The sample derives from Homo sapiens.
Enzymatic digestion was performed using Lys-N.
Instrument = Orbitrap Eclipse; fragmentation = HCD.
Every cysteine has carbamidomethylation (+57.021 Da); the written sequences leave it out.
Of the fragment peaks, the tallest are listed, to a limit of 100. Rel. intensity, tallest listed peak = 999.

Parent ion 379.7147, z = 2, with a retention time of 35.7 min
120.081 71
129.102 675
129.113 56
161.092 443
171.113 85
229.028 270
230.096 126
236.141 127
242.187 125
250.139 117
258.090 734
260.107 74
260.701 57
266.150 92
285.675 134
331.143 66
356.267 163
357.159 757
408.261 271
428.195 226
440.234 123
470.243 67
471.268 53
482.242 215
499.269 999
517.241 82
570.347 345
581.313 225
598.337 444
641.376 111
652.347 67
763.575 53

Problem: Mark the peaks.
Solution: 161.092 y2; 517.241 y5; 242.187 b2; 499.269 b4; 250.139 b4++; 598.337 b5; 482.242 b4-NH3; 581.313 b5-NH3; 652.347 b6-NH3; 570.347 a5; 331.143 int CVA; 357.159 int PCV; 428.195 int PCVA; 470.243 int LPCV

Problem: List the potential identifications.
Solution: KLPCVAA (probable)

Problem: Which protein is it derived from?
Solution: Citrate synthase, mitochondrial (CS, O75390), residues 208 to 214.

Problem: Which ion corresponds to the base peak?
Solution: At m/z 499.269: b4, corresponding to the first 4 residues (KLPC), charge 1+.

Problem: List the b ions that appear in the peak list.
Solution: b2, b4 and b5.